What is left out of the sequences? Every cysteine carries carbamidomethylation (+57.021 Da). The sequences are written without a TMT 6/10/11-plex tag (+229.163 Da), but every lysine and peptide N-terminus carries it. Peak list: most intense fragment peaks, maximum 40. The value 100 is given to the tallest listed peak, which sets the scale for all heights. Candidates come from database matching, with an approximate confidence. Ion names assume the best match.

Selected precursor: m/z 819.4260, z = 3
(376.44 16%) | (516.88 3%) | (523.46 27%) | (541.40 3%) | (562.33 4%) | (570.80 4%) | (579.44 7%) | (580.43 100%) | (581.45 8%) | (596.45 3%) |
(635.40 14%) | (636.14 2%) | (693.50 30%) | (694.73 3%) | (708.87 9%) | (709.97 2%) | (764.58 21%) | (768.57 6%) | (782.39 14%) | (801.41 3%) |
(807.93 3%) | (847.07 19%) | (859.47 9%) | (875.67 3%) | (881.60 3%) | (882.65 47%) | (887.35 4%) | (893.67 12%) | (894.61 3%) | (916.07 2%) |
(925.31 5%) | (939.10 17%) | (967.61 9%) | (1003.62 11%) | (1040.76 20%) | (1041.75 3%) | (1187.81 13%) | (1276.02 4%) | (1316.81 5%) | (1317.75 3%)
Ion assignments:
376.44 y1+ +K
523.46 y2+ +F
580.43 y3+ +G
693.50 y4+ +I
764.58 y5+ +A
893.67 y6+ +E
1040.76 y7+ +F
1187.81 y8+ +F
1316.81 y9+ +E
859.47 b5+
1003.62 b7+ +GS
635.40 b9++ +HE
708.87 b10++ +F
782.39 b11++ +F
847.07 b12++ +E
882.65 b13++ +A
939.10 b14++ +I
967.61 b15++ +G
875.67 y6-H2O+
581.45 y3+ 13C
894.61 y6+ 13C
1041.75 y7+ 13C
1317.75 y9+ 13C
Sequences that fit: {"INCLEGSHEFFEAIGFK": "99%"}
Chemical formula: C107[13C]8H172N24[15N]2O31S | Monoisotopic mass: 2455.2612 Da | Share of listed intensity explained: 87% | Cleavages seen: 11 of 16 | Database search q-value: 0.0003 | Source protein: UBX domain-containing protein 6 (Ubxn6, Q99PL6) | Residues whose order the peaks leave open: I1-E5, G6-S7

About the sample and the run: The analysed material came from Mus musculus. Experimental condition: strain: Diversity Outbred; material: heart; mixed in run: 10 mice of ages 6, 12 and 18 months, both sexes. Peptides were produced with trypsin as the protease. Instrument = Orbitrap Fusion; fragmentation = CID. Fragment masses are of low resolution, good to about 0.5 m/z.